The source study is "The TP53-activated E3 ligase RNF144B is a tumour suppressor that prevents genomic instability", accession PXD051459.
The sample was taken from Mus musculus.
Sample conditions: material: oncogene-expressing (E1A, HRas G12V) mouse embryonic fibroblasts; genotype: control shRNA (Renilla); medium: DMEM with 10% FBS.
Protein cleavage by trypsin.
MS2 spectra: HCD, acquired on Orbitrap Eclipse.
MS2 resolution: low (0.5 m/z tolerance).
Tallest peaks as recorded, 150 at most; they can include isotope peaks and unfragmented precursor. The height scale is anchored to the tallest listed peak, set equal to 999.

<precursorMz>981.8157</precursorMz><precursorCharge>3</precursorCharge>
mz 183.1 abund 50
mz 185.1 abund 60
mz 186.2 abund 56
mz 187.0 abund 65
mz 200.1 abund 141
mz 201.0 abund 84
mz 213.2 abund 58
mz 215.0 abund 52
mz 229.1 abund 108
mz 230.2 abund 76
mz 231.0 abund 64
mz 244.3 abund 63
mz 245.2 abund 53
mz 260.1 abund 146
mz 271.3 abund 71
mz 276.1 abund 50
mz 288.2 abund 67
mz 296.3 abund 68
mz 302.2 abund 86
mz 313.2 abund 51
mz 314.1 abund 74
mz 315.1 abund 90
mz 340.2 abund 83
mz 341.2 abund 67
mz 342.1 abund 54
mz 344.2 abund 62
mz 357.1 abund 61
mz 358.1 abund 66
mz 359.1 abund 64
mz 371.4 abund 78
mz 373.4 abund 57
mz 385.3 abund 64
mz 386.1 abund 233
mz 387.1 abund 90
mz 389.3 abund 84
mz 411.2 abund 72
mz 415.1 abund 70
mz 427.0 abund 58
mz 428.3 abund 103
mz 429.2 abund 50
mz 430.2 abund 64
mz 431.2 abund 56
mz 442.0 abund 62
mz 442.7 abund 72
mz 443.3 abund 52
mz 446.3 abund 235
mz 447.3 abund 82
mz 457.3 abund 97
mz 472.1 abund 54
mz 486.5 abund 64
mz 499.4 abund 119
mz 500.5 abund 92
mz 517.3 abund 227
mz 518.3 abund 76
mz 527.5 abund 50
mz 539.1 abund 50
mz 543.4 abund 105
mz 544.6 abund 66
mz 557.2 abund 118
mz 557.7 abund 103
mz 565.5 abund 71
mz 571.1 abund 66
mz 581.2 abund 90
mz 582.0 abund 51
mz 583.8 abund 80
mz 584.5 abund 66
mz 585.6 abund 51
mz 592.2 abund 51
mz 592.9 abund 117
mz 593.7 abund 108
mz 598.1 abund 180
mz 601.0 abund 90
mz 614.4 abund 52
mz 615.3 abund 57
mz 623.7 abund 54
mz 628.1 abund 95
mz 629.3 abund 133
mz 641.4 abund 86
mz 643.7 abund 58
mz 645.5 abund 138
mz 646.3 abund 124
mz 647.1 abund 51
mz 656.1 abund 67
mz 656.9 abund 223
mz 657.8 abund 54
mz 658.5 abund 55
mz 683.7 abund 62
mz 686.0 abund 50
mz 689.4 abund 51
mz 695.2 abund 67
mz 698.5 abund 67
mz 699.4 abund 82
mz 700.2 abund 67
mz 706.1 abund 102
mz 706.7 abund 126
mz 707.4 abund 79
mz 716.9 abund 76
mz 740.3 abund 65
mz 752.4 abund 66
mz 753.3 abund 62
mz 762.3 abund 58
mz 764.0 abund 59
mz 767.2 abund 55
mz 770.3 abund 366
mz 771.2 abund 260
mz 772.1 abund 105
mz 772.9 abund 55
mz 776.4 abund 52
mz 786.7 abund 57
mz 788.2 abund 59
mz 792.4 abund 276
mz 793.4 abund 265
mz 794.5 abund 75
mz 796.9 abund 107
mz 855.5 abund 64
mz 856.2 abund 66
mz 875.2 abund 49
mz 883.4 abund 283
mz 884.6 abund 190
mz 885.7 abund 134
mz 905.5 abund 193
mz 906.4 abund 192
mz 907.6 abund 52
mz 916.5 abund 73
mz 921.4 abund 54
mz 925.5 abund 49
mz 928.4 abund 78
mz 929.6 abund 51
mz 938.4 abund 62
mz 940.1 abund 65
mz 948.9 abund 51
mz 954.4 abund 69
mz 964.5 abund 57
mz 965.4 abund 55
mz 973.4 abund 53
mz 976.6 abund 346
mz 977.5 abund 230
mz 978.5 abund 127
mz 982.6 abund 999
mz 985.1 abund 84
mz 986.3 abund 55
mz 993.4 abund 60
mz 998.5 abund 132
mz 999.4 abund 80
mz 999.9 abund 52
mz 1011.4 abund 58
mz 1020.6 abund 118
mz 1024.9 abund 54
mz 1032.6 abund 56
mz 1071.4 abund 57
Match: NRDPDTAIDDAQVELDAQALFQAGELK (confidence 0.99)
Modifications: none
Elemental formula: C125H199N35O47
Error: -0.2 ppm
Bonds covered: 19 of 26
From protein: Annexin A5 (Anxa5, P48036)
Position in protein: 158-184
Peptide ends: one end was not made by the enzyme
Fragment matches:
260.1	y2
271.3	b2
386.1	b3
389.3	y3
446.3	y4
447.3	y4 13C
517.3	y5
518.3	y5 13C
557.2	b10(2+)
592.9	b11(2+)
598.1	b5
645.5	y6
656.9	b12(2+)
699.4	b6
706.7	b13(2+)
767.2	y14(2+)
770.3	b7
792.4	y7
883.4	b8
884.6	b8 13C
905.5	y8
976.6	y9
977.5	y9 13C
998.5	b9
999.4	b9 13C